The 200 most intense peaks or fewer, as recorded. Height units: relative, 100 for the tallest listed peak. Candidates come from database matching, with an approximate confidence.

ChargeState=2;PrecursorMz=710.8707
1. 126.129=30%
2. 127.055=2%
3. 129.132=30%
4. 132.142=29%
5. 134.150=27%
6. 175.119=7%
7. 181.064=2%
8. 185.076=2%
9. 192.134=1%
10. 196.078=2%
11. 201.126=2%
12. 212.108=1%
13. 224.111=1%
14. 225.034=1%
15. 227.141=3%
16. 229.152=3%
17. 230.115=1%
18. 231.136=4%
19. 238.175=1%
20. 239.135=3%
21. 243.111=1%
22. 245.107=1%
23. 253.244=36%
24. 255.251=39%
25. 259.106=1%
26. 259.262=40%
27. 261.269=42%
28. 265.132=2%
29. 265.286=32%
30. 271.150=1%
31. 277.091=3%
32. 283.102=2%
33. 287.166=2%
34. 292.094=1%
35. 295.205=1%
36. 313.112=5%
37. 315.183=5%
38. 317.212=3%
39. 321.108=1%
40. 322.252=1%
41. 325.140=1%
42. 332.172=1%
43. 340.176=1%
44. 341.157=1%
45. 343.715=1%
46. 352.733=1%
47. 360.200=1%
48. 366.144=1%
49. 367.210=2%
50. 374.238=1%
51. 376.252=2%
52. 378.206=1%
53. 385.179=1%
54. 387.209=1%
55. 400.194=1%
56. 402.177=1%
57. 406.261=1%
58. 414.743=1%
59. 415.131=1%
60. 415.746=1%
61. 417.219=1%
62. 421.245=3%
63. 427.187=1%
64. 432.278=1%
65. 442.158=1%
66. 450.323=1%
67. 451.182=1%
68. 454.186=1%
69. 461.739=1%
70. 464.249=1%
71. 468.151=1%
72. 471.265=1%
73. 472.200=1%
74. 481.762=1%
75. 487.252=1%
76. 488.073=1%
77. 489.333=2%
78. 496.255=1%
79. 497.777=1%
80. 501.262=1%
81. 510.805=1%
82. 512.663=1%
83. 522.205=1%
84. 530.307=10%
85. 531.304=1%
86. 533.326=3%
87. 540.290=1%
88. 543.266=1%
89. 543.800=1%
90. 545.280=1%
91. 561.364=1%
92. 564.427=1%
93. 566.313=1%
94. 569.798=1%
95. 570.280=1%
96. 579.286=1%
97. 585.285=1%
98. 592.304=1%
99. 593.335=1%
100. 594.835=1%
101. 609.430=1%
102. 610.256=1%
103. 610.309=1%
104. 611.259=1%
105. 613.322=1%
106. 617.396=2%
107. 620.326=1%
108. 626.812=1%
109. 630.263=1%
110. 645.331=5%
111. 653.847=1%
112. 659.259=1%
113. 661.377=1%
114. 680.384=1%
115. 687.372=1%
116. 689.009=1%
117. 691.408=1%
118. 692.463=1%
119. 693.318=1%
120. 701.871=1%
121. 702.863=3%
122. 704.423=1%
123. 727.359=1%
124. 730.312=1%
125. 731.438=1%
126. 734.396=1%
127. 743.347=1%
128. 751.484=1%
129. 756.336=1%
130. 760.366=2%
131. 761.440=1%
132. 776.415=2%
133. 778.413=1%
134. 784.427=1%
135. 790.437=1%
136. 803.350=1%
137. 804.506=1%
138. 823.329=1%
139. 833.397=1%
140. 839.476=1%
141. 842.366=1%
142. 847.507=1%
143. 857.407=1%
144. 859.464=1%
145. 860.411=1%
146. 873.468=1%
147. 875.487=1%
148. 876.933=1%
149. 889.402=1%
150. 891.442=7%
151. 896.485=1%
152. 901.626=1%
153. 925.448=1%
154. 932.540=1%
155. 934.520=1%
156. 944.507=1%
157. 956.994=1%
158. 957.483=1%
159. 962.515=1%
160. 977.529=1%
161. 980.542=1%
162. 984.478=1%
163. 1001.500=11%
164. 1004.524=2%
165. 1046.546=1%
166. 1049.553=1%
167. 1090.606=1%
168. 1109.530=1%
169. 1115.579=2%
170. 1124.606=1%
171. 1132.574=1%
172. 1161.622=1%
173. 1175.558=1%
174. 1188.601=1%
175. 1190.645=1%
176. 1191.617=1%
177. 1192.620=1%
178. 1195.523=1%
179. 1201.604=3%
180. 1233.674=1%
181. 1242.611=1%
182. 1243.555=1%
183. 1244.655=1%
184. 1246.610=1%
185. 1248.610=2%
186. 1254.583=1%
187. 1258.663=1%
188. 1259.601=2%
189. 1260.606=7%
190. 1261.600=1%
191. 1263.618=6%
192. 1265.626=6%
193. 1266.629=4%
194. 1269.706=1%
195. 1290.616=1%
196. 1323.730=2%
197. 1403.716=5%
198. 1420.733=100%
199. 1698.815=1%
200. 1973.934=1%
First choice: [TMTpro]-DLQDDIQNR [90%]
Monoisotopic mass: 1419.7279 Da | Mass error: -0.7 ppm | Matched intensity: 42% | Backbone bonds with an ion: 8 of 8 | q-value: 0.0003 | Observed mass: 1419.727 Da | Residues the ladder does not order: none
Explained peaks: [(1420.733, "precursor"), (129.132, "tag reporter"), (126.129, "tag reporter"), (132.142, "tag reporter"), (134.150, "tag reporter"), (1001.500, "y8"), (530.307, "y4"), (891.442, "b5"), (175.119, "y1"), (645.331, "y5"), (533.326, "b2"), (776.415, "b4"), (760.366, "y6"), (1004.524, "b6"), (701.871, "precursor-H2O 2+"), (984.478, "y8-NH3"), (661.377, "b3"), (743.347, "y6-NH3"), (1132.574, "b7"), (400.194, "y3-NH3"), (271.150, "y2-H2O"), (501.262, "y8 2+"), (1246.610, "b8"), (417.219, "y3")]

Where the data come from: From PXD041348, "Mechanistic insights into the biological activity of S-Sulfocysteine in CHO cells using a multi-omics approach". The analysed material came from Cricetulus griseus. Sample conditions: run type: fraction series; strain: CHO-K1 GS; material: cells; extract: tryptic peptides, high pH reversed-phase fraction; fraction: fraction 1. Proteolytic enzyme: trypsin. Instrument used: timsTOF Pro.